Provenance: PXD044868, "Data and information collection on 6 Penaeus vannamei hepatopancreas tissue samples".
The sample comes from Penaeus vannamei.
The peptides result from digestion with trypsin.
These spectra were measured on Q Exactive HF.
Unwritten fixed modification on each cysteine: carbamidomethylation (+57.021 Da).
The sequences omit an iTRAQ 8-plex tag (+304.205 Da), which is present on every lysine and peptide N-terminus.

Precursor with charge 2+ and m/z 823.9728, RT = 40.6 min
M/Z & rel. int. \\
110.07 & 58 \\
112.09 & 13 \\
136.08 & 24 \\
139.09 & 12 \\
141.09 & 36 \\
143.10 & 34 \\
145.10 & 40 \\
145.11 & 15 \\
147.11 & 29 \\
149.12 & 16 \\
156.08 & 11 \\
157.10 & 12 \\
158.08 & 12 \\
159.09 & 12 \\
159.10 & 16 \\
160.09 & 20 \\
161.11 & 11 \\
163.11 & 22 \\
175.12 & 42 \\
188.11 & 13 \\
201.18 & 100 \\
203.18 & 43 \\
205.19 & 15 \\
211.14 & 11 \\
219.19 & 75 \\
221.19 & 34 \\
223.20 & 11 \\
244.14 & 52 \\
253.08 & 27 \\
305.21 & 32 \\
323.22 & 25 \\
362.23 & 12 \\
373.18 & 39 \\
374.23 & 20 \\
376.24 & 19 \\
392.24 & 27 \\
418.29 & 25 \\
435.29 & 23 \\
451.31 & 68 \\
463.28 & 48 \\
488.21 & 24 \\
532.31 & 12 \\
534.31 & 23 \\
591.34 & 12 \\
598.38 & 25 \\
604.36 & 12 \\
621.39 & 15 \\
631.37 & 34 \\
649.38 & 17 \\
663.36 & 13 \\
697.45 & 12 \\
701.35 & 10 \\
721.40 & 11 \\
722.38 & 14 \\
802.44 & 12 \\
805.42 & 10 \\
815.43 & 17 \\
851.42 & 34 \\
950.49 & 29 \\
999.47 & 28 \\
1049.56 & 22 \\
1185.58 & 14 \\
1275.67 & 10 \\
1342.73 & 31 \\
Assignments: {"451.31": "y1", "598.38": "y2", "697.45": "y3", "392.24": "b1", "463.28": "b2", "534.31": "b3", "591.34": "b4", "722.38": "b5", "851.42": "b6", "950.49": "b7", "1049.56": "b8", "435.29": "a2"}
Suggested sequence: SAAGMEVVFK
Reliability: 99%
PTMs: only the fixed ones | Calculated monoisotopic mass: 1645.9323 Da | Mass error: -0.8 ppm | Bonds covered: 9 of 9 | Peptide ends: one end was not made by the enzyme